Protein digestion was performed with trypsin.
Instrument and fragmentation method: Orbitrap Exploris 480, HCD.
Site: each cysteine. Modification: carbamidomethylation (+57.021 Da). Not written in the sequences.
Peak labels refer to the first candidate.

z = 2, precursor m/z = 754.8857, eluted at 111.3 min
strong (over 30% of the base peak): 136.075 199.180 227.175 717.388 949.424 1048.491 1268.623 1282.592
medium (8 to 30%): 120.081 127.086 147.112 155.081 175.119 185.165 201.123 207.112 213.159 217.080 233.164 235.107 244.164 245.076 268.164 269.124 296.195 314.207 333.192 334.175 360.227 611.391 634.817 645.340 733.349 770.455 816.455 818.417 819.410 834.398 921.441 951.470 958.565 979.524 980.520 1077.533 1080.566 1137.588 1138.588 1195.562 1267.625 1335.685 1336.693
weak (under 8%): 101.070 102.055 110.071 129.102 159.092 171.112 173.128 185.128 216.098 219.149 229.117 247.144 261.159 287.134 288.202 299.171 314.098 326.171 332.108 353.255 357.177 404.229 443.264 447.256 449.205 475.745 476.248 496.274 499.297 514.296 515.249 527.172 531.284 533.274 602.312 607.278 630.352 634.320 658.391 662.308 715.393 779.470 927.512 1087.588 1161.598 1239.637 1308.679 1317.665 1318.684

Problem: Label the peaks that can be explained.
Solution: 147.112 y1 +K | 333.192 y2 +W | 404.229 y3 +A | 533.274 y4 +E | 662.308 y5 +E | 733.349 y6 +A | 834.398 y7 +T | 949.424 y8 +D | 1048.491 y9 +V | 1195.562 y10 +F | 1282.592 y11 +S | 227.175 b2 +LI | 314.207 b3 +S | 129.102 y1-18 | 296.195 b3-18 | 443.264 b4-18 | 199.180 a2 | 334.175 internal SFV | 447.256 internal ISFV | 449.205 internal SFVD | 102.055 imm E | 120.081 imm F | 159.092 imm W

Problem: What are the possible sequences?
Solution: LISFVDTAEEAWK
Match probability: 99%
Other candidates: none
Probably co-isolated: IVFIANPGNPTGTYVSVNEIR (3+), giving 175.119 y1 | 213.159 b2 | 288.202 y2 | 360.227 b3 | 531.284 y4 | 630.352 y5 | 658.391 b6 | 717.388 y6 | 816.455 y7 | 979.524 y8 | 1080.566 y9 | 1137.588 y10 | 1335.685 y12